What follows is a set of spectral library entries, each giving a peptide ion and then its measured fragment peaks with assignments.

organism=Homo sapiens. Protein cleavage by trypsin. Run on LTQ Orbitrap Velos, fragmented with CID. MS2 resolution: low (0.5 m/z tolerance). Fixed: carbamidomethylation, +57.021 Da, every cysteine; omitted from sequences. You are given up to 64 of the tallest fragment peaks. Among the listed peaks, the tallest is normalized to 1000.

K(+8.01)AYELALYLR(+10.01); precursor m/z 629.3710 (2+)
<pre>
  [350.1,87]
  [353.3,149]
  [364.2,100]
  [406.4,128]
  [420.4,126]
  [437.3,107]
  [460.2,509]
  [461.2,333] y(3)
  [464.1,138]
  [467.5,96]
  [482.3,191]
  [485.5,811]
  [514.3,109]
  [533.5,90]
  [552.3,107]
  [562.1,133]
  [567.3,133]
  [568.4,106]
  [573.3,101]
  [574.3,452] y(4)
  [575.3,115] y(4) M+1
  [585.1,205]
  [593.4,169]
  [595.3,197] b(5)-H2O
  [596.4,124]
  [599.9,100]
  [601.4,88]
  [602.4,122]
  [603.4,192]
  [644.3,123]
  [645.3,945] y(5)
  [646.3,306] y(5) M+1
  [647.4,115]
  [666.4,114] b(6)-H2O
  [675.0,86]
  [726.9,111]
  [739.5,138]
  [757.5,109]
  [758.5,1000] y(6)
  [759.5,378] y(6) M+1
  [760.4,133]
  [775.0,177]
  [776.0,128]
  [797.3,143] b(7)
  [822.4,180]
  [831.8,98]
  [840.1,166]
  [841.1,94]
  [887.5,550] y(7)
  [888.5,244] y(7) M+1
  [918.3,335]
  [919.3,356]
  [920.3,95]
  [969.2,290]
  [970.3,152]
  [1049.6,144]
  [1050.5,956] y(8)
  [1051.5,509] y(8) M+1
  [1052.5,112]
  [1073.5,87] b(9)
  [1120.5,137]
  [1121.5,818] y(9)
  [1122.5,573] y(9) M+1
  [1123.5,212]
</pre>
Assignment confidence: 99%

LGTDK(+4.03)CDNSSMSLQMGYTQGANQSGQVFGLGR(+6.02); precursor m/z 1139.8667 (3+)
<pre>
  [555.3,325] y(5)
  [654.4,219] y(6)
  [821.6,269]
  [833.5,178]
  [839.5,305] y(8)
  [926.4,524] y(9)
  [927.6,302]
  [930.5,159]
  [961.1,157]
  [995.2,183]
  [1015.1,172]
  [1020.6,259]
  [1025.2,181]
  [1037.6,203]
  [1054.5,226] y(10)
  [1055.6,212]
  [1061.5,176] b(19)++
  [1065.6,180]
  [1072.0,164]
  [1073.2,180]
  [1089.9,186] b(20)++
  [1097.6,192]
  [1098.6,216]
  [1099.6,198]
  [1103.5,197] y(21)++
  [1104.7,194]
  [1110.2,203]
  [1150.1,160]
  [1162.7,228]
  [1163.7,227]
  [1168.6,626] y(11)
  [1169.7,266] y(11) M+1
  [1192.7,168]
  [1212.1,237] y(23)++
  [1213.5,212] b(11)
  [1214.5,173] b(11) M+1
  [1239.6,300] y(12)
  [1254.7,225]
  [1279.6,225] y(13)-NH3
  [1280.9,163]
  [1290.9,238]
  [1291.8,186]
  [1296.6,1000] y(13)
  [1297.6,454] y(13) M+1
  [1298.6,273]
  [1300.6,292] b(12)
  [1301.7,201] b(12) M+1
  [1354.4,175]
  [1370.0,188] y(26)++
  [1397.7,166]
  [1407.8,167]
  [1413.6,388] b(13)
  [1414.7,209] b(13) M+1
  [1424.7,305] y(14)
  [1525.7,402] y(15)
  [1526.8,166] y(15) M+1
  [1542.7,189]
  [1560.8,347]
  [1561.8,284]
  [1591.5,168]
  [1672.6,241] b(15)
  [1673.6,177] b(15) M+1
  [1745.9,167] y(17)
  [1746.9,209] y(17) M+1
</pre>
Assignment confidence: 99%

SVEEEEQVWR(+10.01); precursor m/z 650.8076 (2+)
<pre>
  [241.1,107]
  [370.3,214]
  [371.2,1000] y(2)
  [372.3,103] y(2) M+1
  [388.2,103]
  [470.2,544] y(3)
  [471.2,114] y(3) M+1
  [483.6,108]
  [499.2,115]
  [514.5,122]
  [547.6,117]
  [549.3,113]
  [556.2,138] b(5)-H2O
  [557.4,224]
  [558.2,112]
  [574.2,134] b(5)
  [580.2,106] y(4)-H2O
  [582.8,152]
  [584.3,101]
  [588.5,601]
  [589.3,104]
  [597.4,145]
  [598.3,660] y(4)
  [599.4,124] y(4) M+1
  [607.0,119]
  [608.4,184]
  [609.2,125]
  [610.2,106]
  [615.4,154]
  [616.0,272]
  [617.0,136]
  [619.5,180]
  [623.9,147]
  [663.4,223]
  [685.2,143] b(6)-H2O
  [695.3,171]
  [703.3,116] b(6)
  [726.3,254]
  [727.3,668] y(5)
  [728.4,193] y(5) M+1
  [745.0,147]
  [776.5,176]
  [779.9,149]
  [784.3,267]
  [785.3,234]
  [804.4,259]
  [805.5,124]
  [837.9,108]
  [856.3,393] y(6)
  [857.4,165] y(6) M+1
  [858.4,177]
  [895.5,103]
  [912.4,175] b(8)-H2O
  [913.4,144]
  [930.3,302] b(8)
  [931.4,164] b(8) M+1
  [967.4,106]
  [985.3,384] y(7)
  [986.3,174] y(7) M+1
  [1114.4,481] y(8)
  [1115.4,225] y(8) M+1
  [1116.4,129]
  [1117.4,116]
  [1176.4,114]
</pre>
Assignment confidence: 99%